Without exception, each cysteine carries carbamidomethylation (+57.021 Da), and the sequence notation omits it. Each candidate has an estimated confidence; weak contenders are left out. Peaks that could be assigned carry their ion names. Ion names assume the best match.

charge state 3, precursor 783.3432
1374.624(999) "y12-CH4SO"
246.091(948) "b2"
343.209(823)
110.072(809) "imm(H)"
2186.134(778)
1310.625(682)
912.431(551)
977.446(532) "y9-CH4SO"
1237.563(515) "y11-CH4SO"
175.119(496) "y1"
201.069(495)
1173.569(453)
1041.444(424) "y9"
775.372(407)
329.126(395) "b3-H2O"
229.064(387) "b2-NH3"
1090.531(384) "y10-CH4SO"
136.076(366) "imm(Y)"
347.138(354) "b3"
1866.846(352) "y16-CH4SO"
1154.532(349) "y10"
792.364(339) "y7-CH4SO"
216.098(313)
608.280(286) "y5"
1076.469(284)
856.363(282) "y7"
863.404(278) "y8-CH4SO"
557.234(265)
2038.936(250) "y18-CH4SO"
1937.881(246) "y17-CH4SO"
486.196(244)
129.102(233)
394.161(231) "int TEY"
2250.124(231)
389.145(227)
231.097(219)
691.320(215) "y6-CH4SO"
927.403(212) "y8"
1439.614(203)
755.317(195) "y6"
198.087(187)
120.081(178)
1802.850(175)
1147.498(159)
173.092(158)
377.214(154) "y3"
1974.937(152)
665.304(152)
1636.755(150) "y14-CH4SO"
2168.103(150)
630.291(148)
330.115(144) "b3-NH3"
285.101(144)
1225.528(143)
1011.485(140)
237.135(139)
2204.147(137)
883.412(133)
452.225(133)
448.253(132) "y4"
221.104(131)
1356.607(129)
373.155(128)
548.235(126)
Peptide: MNTATEYVHM(+15.99)LNATM(+15.99)CATTR
Probability: 0.99
Theoretical neutral mass: 2347.0065 Da
Share of listed intensity explained: 53%
Backbone bonds with an ion: 11 of 19
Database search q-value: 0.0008
Observed mass: 2347.008 Da

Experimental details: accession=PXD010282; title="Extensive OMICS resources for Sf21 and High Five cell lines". The study's record names Spodoptera frugiperda and Trichoplusia ni. Sample details: strain: Sf21; material: cells; extract: tryptic peptides, high pH reversed-phase prefractionated; method: MaxQuant Andromeda peak list, HCD FTMS. The protease used was trypsin. The software merged each recognised isotope cluster into one peak at charge 1.